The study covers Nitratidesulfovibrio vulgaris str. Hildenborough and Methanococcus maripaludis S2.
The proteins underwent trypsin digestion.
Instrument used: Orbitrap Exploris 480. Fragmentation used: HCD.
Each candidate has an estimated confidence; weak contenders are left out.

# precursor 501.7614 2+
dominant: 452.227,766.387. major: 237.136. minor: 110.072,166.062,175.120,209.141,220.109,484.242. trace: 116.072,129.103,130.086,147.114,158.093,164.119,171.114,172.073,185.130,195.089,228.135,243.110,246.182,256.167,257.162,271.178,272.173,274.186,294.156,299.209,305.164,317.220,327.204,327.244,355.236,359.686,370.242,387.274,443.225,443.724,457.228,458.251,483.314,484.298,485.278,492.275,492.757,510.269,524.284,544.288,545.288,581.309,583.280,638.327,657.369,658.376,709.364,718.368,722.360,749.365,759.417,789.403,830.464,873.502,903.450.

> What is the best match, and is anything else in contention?
* VHGANTTFR | high, 99%

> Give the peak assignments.
| m/z | ion |
|---|---|
| 110.072 | H immonium |
| 158.093 | y1-NH3 |
| 175.120 | y1 |
| 195.089 | internal HG |
| 209.141 | a2 |
| 237.136 | b2 |
| 243.110 | internal GAN |
| 294.156 | b3 |
| 305.164 | y2-NH3 |
| 443.225 | y8-H2O^2 |
| 452.227 | y8^2 |
| 492.757 | prec-H2O^2 |
| 524.284 | y4 |
| 638.327 | y5 |
| 709.364 | y6 |
| 749.365 | y7-NH3 |
| 766.387 | y7 |
| 903.450 | y8 |

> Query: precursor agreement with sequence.
theoretical_mz=501.7594; error=+4.0 ppm.

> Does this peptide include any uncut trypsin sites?
No, none.

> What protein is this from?
Glycosyl transferase, group 2 family protein (DVU_0076, Q72FY7, Nitratidesulfovibrio vulgaris), residues 228 to 236.

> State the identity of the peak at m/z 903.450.
The ion y8 gives the peak at m/z 903.450; it corresponds to the last 8 residues (HGANTTFR), charge 1+.